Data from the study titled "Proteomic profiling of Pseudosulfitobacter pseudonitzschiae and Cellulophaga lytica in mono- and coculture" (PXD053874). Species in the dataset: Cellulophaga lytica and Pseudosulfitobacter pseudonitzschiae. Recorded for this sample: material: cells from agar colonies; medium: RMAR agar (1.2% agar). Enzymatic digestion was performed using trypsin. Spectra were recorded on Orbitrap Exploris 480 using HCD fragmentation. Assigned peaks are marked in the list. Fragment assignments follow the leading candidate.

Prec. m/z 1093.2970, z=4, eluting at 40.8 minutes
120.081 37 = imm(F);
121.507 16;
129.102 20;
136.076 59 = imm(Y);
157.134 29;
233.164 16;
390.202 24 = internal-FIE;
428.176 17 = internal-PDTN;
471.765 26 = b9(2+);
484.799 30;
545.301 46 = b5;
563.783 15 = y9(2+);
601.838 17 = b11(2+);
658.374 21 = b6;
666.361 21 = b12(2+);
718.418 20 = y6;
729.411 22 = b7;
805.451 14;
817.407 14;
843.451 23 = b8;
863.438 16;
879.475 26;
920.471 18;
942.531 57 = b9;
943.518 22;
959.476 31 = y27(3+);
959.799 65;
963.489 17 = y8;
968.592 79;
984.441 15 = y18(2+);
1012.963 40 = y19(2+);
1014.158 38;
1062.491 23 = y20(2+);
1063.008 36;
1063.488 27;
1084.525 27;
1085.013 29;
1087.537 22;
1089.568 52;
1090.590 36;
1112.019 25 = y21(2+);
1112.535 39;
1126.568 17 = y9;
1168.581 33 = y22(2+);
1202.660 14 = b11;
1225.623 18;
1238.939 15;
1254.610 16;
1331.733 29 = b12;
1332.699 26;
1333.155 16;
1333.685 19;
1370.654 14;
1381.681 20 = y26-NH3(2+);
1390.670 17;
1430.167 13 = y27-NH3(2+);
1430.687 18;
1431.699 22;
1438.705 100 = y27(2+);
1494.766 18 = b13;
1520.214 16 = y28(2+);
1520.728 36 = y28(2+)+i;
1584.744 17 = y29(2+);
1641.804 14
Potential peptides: {"TSLDKLANVFIEYPDTNILVVGHTDSSGAADYNMTLSKNR": "90%"}
PTMs: none
Calculated monoisotopic mass: 4369.1536 Da
Mass error: +1.2 ppm
Bond coverage: 16 of 39
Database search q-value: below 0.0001
Protein match: OmpA/MotB domain protein (Celly_1728, F0RBD0)
Taxon: Cellulophaga lytica
Residues the ladder does not order: T1-K5, F10-I11, P14-I18, H23-D31, N33-M34, T35-R40